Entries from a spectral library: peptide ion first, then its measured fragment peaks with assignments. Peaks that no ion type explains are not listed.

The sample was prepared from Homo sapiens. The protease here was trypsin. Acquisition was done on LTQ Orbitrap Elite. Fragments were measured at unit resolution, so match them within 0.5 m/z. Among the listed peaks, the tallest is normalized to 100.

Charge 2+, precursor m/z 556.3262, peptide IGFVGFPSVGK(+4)
208.10 (2) [y2]  318.19 (22) [b3]  389.31 (27) [a4]  417.30 (18) [b4]  446.32 (6) [a5]
471.31 (19) [y9^2]  491.38 (24) [y5]  546.96 (52) [precursor-H2O^2]  593.38 (5) [a6]  621.39 (11) [b6]
638.47 (19) [y6]  695.48 (100) [y7]  696.47 (5) [y7 isotope]  794.55 (28) [y8]  904.60 (5) [b9]
941.61 (5) [y9]  998.66 (9) [y10]
Reliability: 0.99

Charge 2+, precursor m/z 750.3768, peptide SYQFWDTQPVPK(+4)
248.10 (14) [y2]  379.13 (9) [b3]  426.23 (11) [y4-H2O]  444.36 (19) [y4]  526.20 (13) [b4]
554.31 (12) [y5-H2O]  625.36 (17) [y10^2]  741.14 (100) [precursor-H2O^2]  788.40 (24) [y7]  827.42 (10) [b6]
928.28 (15) [b7]  974.55 (32) [y8]  1056.47 (22) [b8]  1121.59 (23) [y9]  1234.59 (20) [b10-H2O]
1252.56 (35) [b10]  1253.55 (7) [b10 isotope]
Reliability: 0.99

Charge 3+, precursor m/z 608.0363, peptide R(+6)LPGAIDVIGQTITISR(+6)
268.11 (28) [y2]  381.25 (23) [y3]  414.93 (64) [b8^2]  432.38 (22) [y8-H2O^2]  471.46 (100) [b9^2]
482.33 (65) [y4]  497.89 (15) [y9^2]  500.00 (40) [b10^2]  564.06 (35) [b11^2]  595.44 (49) [y5]
671.30 (58) [b13^2]  696.48 (20) [y6]  721.75 (49) [b14^2]  729.44 (23) [b7]  769.25 (52) [b15-H2O^2]
778.25 (83) [b15^2]  828.48 (47) [b8]  829.52 (19) [b8 isotope]  863.53 (37) [y8-H2O]  864.54 (15) [y8-H2O isotope]
881.50 (50) [y8]  882.50 (16) [y8 isotope]  941.62 (14) [b9]  942.61 (6) [b9 isotope]  994.61 (9) [y9]
Reliability: 0.99